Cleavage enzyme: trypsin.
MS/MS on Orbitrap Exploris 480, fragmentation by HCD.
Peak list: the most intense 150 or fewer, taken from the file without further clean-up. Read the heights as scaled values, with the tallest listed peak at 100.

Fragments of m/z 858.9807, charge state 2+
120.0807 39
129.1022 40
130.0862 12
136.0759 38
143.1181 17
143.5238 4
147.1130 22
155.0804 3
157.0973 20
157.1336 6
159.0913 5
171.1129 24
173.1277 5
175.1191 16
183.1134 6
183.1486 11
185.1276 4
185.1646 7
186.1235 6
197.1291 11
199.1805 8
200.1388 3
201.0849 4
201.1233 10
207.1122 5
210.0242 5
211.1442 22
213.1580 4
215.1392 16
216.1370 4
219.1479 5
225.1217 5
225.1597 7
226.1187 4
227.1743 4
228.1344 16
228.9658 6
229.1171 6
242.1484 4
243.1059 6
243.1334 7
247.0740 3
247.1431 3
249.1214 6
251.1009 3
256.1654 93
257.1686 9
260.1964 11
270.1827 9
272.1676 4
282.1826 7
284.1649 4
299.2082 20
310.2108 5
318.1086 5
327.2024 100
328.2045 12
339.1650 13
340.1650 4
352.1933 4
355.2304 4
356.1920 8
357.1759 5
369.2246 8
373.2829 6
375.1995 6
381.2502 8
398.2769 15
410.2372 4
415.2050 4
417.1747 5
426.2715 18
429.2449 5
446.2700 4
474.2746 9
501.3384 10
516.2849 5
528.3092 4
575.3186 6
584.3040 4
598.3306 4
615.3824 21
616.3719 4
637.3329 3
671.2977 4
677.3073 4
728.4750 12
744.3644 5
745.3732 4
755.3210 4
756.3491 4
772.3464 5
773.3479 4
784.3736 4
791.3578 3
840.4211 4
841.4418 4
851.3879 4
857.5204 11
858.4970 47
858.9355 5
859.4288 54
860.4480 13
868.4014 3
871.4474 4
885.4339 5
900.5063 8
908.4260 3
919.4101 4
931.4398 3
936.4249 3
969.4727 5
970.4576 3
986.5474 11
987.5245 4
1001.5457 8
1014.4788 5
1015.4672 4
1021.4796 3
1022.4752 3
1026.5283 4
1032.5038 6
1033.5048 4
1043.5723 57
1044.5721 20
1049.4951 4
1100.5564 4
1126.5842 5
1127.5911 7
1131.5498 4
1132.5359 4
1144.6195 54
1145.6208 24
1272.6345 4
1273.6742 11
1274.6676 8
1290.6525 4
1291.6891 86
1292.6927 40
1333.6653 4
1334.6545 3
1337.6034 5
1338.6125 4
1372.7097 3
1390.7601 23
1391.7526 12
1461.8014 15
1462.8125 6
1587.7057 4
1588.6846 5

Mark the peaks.
ion	m/z
y1	147.1130
y2	260.1964
y3	373.2829
y4	501.3384
y5	615.3824
y8	986.5474
y9	1043.5723
y10	1144.6195
y11	1291.6891
y12	1390.7601
y13	1461.8014
b2	157.0973
b3	256.1654
b4	327.2024
b5	426.2715
y1-NH3	130.0862
y10-NH3	1127.5911
y11-H2O	1273.6742
a2	129.1022
a4	299.2082
a5	398.2769
int. VA-CO	143.1181
int. VA	171.1129
int. II-CO	199.1805
int. LN-CO	200.1388
int. EL-CO	215.1392
int. VF-CO	219.1479
int. EL-H2O	225.1217
int. II	227.1743
int. LN	228.1344
int. QI	242.1484
int. EL	243.1334
int. VF	247.1431
int. FT	249.1214
int. VVA	270.1827
int. ELN-H2O	339.1650
int. LNQ	356.1920
int. ELN	357.1759
immonium F	120.0807
b3 iso1	257.1686
b4 iso1	328.2045
int. ELN-H2O iso1	340.1650
y9 iso1	1044.5721
y10 iso1	1145.6208
y11-H2O iso1	1274.6676
y11 iso1	1292.6927
y12 iso1	1391.7526
y13 iso1	1462.8125

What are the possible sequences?
GVVAVFTGEELNQIIK (confidence 99%)

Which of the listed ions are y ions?
y1, y2, y3, y4, y5, y8, y9, y10, y11, y12 and y13.

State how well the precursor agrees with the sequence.
With a calculated m/z of 858.9802, the error comes to +0.6 ppm.

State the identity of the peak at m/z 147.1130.
What appears at m/z 147.1130 is y1, namely the last residue (K), charge 1+.